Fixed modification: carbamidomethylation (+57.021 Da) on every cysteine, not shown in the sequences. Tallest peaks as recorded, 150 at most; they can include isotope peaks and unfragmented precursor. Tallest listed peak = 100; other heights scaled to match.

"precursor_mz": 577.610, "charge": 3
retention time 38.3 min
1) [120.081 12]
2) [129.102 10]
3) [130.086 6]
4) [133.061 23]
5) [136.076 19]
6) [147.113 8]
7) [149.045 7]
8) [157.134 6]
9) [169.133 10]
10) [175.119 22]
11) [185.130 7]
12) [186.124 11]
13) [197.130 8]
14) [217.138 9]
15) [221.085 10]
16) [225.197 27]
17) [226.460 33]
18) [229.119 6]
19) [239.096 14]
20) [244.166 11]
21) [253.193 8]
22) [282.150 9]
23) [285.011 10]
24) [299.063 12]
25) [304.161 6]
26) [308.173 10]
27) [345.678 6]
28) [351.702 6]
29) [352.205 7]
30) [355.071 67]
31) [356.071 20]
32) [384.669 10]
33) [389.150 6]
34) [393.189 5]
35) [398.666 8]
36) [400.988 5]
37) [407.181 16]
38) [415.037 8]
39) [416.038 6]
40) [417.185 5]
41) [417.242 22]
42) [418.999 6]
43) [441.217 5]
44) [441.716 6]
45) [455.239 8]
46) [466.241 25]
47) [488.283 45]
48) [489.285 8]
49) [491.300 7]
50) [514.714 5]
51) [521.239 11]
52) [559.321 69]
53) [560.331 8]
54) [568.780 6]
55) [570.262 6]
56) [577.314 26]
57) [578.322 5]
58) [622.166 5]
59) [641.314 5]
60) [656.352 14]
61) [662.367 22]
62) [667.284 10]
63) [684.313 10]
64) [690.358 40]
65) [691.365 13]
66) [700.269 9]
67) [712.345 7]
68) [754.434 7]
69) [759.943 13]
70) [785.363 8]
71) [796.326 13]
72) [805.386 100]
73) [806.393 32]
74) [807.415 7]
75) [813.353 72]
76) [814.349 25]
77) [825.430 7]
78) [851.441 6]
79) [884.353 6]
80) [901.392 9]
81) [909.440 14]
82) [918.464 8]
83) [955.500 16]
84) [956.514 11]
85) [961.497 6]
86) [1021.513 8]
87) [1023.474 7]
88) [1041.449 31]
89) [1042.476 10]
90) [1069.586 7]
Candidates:
1. IGHFDNEIDMAALER - 0.99
Molecular formula: C74H115N21O25S | Monoisotopic mass: 1729.8094 Da | Intensity explained: 48% | Backbone bonds with an ion: 12 of 14 | Termini: one end was not made by the enzyme | Order not shown by the fragments: I1-H3
Interpreted peaks:
175.119: y1
304.161: y2
417.242: y3
488.283: y4
559.321: y5
690.358: y6
345.678: y6 2+
805.386: y7
918.464: y8
308.173: b3
455.239: b4
570.262: b5
684.313: b6
813.353: b7
407.181: b7 2+
1041.449: b9
521.239: b9 2+
667.284: b6-NH3
796.326: b7-NH3
398.666: b7-NH3 2+
157.134: int. AL-CO
185.130: int. AL
229.119: int. ID
389.150: int. DMAA
120.081: F immonium
489.285: y4 isotope
691.365: y6 isotope
806.393: y7 isotope
814.349: b7 isotope

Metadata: Experimental condition: organism: Mycobacterium smegmatis; material: cell lysate immunoprecipitate; treatment: anti-FLAG pull-down; time: 12 h growth. The protease used was trypsin. The spectra come from orbitrap, and fragmentation was by HCD.